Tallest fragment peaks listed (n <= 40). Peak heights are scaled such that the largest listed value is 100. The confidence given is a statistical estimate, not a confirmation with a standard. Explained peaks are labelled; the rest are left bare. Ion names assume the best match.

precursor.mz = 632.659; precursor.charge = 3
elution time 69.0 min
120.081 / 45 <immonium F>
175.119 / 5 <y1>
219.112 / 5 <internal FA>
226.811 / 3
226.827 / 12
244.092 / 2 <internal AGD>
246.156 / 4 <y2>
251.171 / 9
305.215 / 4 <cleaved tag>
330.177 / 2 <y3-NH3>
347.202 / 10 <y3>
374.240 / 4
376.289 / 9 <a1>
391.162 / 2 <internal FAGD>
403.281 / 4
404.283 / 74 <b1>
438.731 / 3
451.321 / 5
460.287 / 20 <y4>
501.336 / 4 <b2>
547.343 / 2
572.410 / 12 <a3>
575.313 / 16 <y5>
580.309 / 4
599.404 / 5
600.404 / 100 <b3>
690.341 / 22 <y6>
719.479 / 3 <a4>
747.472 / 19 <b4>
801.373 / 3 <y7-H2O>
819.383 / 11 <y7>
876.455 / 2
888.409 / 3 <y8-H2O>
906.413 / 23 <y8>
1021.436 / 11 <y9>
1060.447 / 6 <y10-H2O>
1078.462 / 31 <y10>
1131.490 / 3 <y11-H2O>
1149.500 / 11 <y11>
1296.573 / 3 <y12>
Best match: [TMTpro]-VPVFAGDSEDDITAR [near certain]
Matched intensity: 89% | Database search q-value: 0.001 | Stretches of unproven order: none

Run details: The peptides come from proteins digested with trypsin. Source instrument: Orbitrap Fusion Lumos.